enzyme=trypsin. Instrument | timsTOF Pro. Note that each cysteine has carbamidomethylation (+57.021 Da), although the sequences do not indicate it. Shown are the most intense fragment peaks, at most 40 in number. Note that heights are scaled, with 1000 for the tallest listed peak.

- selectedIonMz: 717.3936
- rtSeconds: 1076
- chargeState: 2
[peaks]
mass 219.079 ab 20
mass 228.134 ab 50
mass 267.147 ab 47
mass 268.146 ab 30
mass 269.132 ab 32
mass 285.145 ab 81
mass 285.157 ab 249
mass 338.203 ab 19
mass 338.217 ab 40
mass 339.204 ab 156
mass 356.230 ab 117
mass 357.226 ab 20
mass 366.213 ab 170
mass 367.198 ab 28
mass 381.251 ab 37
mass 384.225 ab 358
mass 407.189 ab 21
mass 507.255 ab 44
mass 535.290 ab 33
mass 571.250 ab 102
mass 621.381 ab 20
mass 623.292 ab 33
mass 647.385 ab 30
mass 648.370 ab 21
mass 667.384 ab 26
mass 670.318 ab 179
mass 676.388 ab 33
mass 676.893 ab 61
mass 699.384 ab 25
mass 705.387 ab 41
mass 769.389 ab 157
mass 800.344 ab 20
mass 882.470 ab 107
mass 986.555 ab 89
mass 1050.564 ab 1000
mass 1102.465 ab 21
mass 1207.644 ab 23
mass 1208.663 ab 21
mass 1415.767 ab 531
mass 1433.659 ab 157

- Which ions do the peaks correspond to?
  y4+ at 571.250; y5+ +V at 670.318; y6+ +V at 769.389; y7+ +I at 882.470; y9+ +PA at 1050.564; b2+ +QV at 228.134; b3+ +G at 285.157; b4+ +V at 384.225; y4-CH4SO+ at 507.255; y6-CH4SO+ at 705.387; b3-H2O+ at 267.147; b4-H2O+ at 366.213; b4-NH3+ at 367.198; b6-NH3+ at 535.290; b7-H2O+ at 647.385; b7-NH3+ at 648.370; a4+ at 356.230; VPAI internal at 381.251

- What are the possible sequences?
  QVGVPAIVVYM(ox)NK
Estimated probability: 99%

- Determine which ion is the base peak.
  Peak m/z 1050.564 -> y9+: the last 9 residues (PAIVVYMNK), charge 1+.

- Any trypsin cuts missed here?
  No, none.